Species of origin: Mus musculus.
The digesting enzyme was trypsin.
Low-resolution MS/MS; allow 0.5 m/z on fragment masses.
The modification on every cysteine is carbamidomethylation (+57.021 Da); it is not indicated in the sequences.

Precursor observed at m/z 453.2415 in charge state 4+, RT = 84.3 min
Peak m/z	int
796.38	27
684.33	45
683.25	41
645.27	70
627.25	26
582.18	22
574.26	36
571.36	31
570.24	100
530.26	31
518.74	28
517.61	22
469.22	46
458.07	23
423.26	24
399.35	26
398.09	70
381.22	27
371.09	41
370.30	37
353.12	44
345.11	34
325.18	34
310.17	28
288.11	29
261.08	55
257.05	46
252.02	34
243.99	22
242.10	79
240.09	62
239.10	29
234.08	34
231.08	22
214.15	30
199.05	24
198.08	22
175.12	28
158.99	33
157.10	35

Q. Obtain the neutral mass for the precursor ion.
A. It comes to 1808.937 Da, via (m/z − 1.00728) × 4.

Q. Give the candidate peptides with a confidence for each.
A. SATENAAIQQLITAHNK (prob. 0.99)

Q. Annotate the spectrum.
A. y5 = 570.24 | b3-H2O = 242.10 | b7 = 645.27 | y3 = 398.09 | y2 = 261.08 | y4 = 469.22 | b4-H2O or b8-H2O++ = 371.09 | y6 = 683.25 | b6 = 574.26 | b2 = 158.99 | y5 isotope = 571.36 | y7 = 796.38 | y3-NH3 = 381.22 | b7-H2O = 627.25 | y14+++ or y9-H2O++ = 517.61 | y2-NH3 = 243.99

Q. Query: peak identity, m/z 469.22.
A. The m/z 469.22 peak is y4, meaning the last 4 residues (AHNK), charge 1+.